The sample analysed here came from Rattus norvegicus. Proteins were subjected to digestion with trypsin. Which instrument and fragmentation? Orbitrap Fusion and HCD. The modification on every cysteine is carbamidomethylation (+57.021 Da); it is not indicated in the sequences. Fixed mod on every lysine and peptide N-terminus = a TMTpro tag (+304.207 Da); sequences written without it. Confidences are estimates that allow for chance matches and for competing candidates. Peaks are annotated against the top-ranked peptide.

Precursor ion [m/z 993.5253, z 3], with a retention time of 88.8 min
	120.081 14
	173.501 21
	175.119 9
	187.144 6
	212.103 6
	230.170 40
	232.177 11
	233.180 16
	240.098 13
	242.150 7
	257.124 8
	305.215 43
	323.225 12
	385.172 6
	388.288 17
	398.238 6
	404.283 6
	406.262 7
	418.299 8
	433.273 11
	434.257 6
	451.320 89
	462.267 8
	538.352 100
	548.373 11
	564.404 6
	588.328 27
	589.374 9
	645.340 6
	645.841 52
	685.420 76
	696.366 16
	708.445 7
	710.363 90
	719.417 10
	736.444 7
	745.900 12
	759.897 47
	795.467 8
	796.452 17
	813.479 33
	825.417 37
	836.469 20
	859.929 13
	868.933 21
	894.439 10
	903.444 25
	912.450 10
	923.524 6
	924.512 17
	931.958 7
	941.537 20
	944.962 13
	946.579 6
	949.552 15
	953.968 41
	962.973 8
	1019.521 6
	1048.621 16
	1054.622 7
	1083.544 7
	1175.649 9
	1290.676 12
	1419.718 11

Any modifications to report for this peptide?
No, none to report.

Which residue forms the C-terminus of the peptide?
Residue: lysine (K).

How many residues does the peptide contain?
21 residues long.

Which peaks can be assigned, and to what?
{"y1": 451.320, "y2": 538.352, "y3": 685.420, "y4": 813.479, "y5": 941.537, "y6": 1054.622, "b1": 433.273, "b2": 589.374, "b3": 736.444, "b5": 946.579, "b8": 1175.649, "b8^2+": 588.328, "b9": 1290.676, "b9^2+": 645.841, "b10": 1419.718, "b10^2+": 710.363, "b11^2+": 759.897, "b12^2+": 825.417, "b13^2+": 868.933, "b14^2+": 912.450, "b15^2+": 962.973, "b16^2+": 1019.521, "b17^2+": 1083.544, "y4-H2O": 795.467, "y4-NH3": 796.452, "y4-H2O^2+": 398.238, "y5-H2O": 923.524, "y5-NH3": 924.512, "y5-H2O^2+": 462.267, "b3-NH3": 719.417, "b13-H2O^2+": 859.929, "b14-H2O^2+": 903.444, "b15-H2O^2+": 953.968, "a3": 708.445, "internal-LQ": 242.150, "internal-QQ": 257.124, "imm(F)": 120.081, "cleaved tag": 305.215}

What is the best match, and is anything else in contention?
QRFPLGGDDEVMSSTLQQFSK
Est. probability: 0.99

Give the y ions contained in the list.
y1, y2, y3, y4, y5 and y6.